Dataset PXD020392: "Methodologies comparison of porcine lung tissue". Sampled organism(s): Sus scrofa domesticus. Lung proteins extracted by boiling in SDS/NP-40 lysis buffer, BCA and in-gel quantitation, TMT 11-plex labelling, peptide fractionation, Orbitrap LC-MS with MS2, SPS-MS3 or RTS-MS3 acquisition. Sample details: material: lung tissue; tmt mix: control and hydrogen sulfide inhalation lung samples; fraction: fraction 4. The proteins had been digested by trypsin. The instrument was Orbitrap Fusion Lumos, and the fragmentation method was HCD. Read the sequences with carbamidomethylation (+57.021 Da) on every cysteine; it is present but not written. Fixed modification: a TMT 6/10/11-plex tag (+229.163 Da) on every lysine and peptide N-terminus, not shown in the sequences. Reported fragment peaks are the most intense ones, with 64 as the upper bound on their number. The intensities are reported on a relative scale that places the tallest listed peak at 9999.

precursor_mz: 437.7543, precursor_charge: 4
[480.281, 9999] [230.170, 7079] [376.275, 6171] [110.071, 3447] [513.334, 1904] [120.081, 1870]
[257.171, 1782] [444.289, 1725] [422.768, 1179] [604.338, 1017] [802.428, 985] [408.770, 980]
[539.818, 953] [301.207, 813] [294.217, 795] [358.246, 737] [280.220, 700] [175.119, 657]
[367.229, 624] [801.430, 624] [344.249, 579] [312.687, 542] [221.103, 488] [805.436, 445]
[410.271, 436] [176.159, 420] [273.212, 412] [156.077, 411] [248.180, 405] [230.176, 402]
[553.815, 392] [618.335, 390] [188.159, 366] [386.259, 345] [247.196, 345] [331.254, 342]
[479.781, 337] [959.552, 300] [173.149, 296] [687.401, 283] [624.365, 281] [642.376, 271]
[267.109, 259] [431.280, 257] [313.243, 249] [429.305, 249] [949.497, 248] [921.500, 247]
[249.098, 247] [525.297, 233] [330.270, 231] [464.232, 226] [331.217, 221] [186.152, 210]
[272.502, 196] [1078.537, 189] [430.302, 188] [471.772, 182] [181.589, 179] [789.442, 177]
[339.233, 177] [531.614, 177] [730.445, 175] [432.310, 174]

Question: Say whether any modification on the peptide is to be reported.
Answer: No, none.

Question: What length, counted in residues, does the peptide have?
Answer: Number of residues: 8.

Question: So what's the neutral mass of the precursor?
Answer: The m/z less the proton mass (1.00728), all multiplied by 4, is 1746.988 Da.

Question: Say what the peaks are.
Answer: 110.071 is immonium H, 120.081 is immonium F, 230.170 is cleaved tag, 249.098 is int(EH-H2O), 257.171 is y2++, 267.109 is int(EH), 294.217 is b1++, 312.687 is y3-H2O++, 358.246 is b2++, 376.275 is y1+, 422.768 is b3++, 471.772 is b4-NH3++, 480.281 is b4++, 513.334 is y2+, 553.815 is b5++, 618.335 is b6++, 624.365 is y3-H2O+, 642.376 is y3+, 789.442 is y4+, 959.552 is b4+

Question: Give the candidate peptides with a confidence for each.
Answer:
  KQEDFEHK [confident]

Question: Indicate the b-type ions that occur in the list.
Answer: b1, b2, b3, b4, b5 and b6.

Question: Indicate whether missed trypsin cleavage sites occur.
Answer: After K1; 1 in total.